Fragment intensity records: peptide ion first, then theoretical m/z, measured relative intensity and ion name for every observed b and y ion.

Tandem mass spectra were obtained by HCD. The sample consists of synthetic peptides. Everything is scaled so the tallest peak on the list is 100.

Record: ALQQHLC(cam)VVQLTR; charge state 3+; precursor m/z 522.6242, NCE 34
175.119	24	y1+
185.128	26	b2+
276.167	17	y2+
308.692	3	y5++
389.251	37	y3+
426.213	4	b7++
517.309	100	y4+
563.313	51	y9++
578.305	3	b5+
616.378	85	y5+
627.343	4	y10++
691.372	20	y11++
691.389	20	b6+
715.446	36	y6+
747.914	11	y12++
851.419	20	b7+
875.477	96	y7+
950.488	13	b8+
988.561	63	y8+
1125.620	37	y9+

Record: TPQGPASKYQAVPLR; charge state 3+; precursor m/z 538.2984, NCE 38
175.119	75	y1+
193.132	6	y3++
199.108	26	b2+
288.203	11	y2+
327.166	10	b3+
342.214	7	y6++
385.256	100	y3+
484.324	30	y4+
555.361	88	y5+
615.354	28	y11++
643.864	42	y12++
683.420	57	y6+
846.483	78	y7+
974.578	15	y8+
1061.610	16	y9+
1132.647	11	y10+

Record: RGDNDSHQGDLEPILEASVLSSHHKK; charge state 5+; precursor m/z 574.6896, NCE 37
147.113	4	y1+
275.208	4	y2+
329.157	4	b3+
362.198	1	y6++
391.662	5	b7++
412.267	8	y3+
418.741	4	y7++
442.189	1	b12+++
443.200	1	b4+
455.692	15	b8++
468.275	2	y8++
484.202	7	b9++
511.791	4	y9++
515.963	3	y14+++
541.716	100	b10++
547.309	9	y10++
549.326	4	y4+
558.227	12	b5+
598.258	27	b11++
611.831	8	y11++
636.358	5	y5+
645.259	8	b6+
662.779	51	b12++
668.373	15	y12++
711.306	9	b13++
723.390	13	y6+
724.915	2	y13++
767.848	2	b14++
773.441	3	y14++
782.318	14	b7+
824.390	1	b15++
836.474	13	y7+
910.376	2	b8+
935.542	4	y8+
1022.574	5	y9+
1082.425	3	b10+
1093.611	5	y10+
1222.654	2	y11+
1324.551	1	b12+
1335.738	1	y12+

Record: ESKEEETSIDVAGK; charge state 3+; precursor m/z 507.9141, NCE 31
147.113	9	y1+
173.092	1	b3++
204.134	28	y2+
217.082	1	b2+
275.171	41	y3+
301.679	7	y6++
374.240	28	y4+
474.219	3	b4+
489.267	100	y5+
602.351	44	y6+
603.262	4	b5+
689.383	52	y7+
696.846	2	y13++
732.305	8	b6+
790.430	15	y8+
833.352	2	b7+
920.384	5	b8+
1048.516	1	y10+

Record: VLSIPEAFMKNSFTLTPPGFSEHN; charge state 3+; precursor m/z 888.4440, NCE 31
133.061	1	y1+
213.160	23	b2+
270.120	8	y2+
300.192	31	b3+
394.172	5	y7++
413.276	2	b4+
442.698	35	y8++
486.194	4	y4+
493.222	1	y9++
690.284	7	y6+
787.337	22	y7+
884.390	100	y8+
977.462	2	y17++
985.437	19	y9+
1098.521	4	y10+
1126.028	16	y20++
1199.569	4	y11+
1226.086	2	y22++

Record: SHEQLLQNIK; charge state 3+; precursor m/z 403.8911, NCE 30
147.113	39	y1+
225.098	58	b2+
241.603	2	b4++
260.197	11	y2+
354.141	32	b3+
374.240	17	y3+
482.199	100	b4+
493.287	8	y8++
502.298	53	y4+
595.283	55	b5+
615.382	41	y5+
708.367	4	b6+

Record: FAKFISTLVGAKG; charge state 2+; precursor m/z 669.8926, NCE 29
204.134	45	y2+
219.113	17	b2+
275.171	11	y3+
332.193	52	y4+
347.208	36	b3+
431.261	22	y5+
454.766	2	b8++
494.276	72	b4+
532.811	2	b10++
544.345	9	y6+
560.840	100	y11++
596.358	27	y12++
607.360	28	b5+
632.377	5	b12++
645.393	15	y7+
694.392	5	b6+
732.425	72	y8+
795.440	5	b7+
845.509	79	y9+
908.524	8	b8+
992.578	100	y10+
1007.592	8	b9+
1064.614	4	b10+
1120.672	16	y11+
1135.651	12	b11+
1191.710	2	y12+

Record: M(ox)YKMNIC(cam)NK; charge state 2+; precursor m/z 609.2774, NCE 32
147.113	94	y1+
261.156	50	y2+
311.106	26	b2+
421.186	72	y3+
439.201	18	b3+
454.228	27	y7++
534.270	23	y4+
535.760	17	y8++
570.241	11	b4+
648.313	33	y5+
684.284	26	b5+
779.354	100	y6+
797.368	26	b6+
907.449	66	y7+
957.399	11	b7+
1070.512	13	y8+

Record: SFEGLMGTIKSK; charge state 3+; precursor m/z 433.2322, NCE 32
147.113	14	y1+
234.145	32	y2+
235.108	37	b2+
288.689	1	y5++
317.200	4	y6++
362.240	31	y3+
364.150	2	b3+
382.720	19	y7++
421.172	3	b4+
439.262	4	y8++
467.773	10	y9++
475.324	17	y4+
532.294	8	y10++
534.256	1	b5+
576.372	15	y5+
605.829	1	y11++
633.393	100	y6+
764.433	57	y7+
877.518	4	y8+
934.539	8	y9+
1063.582	1	y10+

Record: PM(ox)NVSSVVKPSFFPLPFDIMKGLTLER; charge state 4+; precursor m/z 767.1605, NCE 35
175.119	41	y1+
245.095	24	b2+
359.138	27	b3+
408.751	14	y7++
458.207	31	b4+
474.271	8	y8++
518.293	8	y4+
631.377	8	y5+
632.271	10	b6+
688.399	65	y6+
710.387	100	y12++
718.866	9	b13++
731.339	11	b7+
766.929	13	y13++
815.455	64	y14++
823.934	7	b15++
830.408	20	b8+
888.990	17	y15++
947.534	22	y8+
962.524	9	y16++
1003.508	10	b18++
1006.040	10	y17++
1054.566	25	y18++
1055.555	32	b10+
1060.618	10	y9+
1419.766	34	y12+
1629.903	14	y14+

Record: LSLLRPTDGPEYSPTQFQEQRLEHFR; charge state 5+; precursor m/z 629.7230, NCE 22
175.119	4	y1+
201.123	54	b2+
292.200	2	b5++
314.207	5	b3+
463.906	8	y10+++
493.270	5	y7++
506.592	5	y11+++
557.791	14	y8++
572.625	100	y13+++
583.393	5	b5+
588.289	3	y4+
590.322	38	b11++
601.636	31	y14+++
621.821	39	y9++
655.990	11	y15+++
671.854	24	b12++
695.355	48	y10++
715.370	31	b13++
731.355	19	y17+++
750.363	9	y18+++
759.384	53	y11++
809.908	19	y12++
858.434	99	y13++
901.950	23	y14++
953.541	6	b9+
983.482	13	y15++
1179.637	6	b11+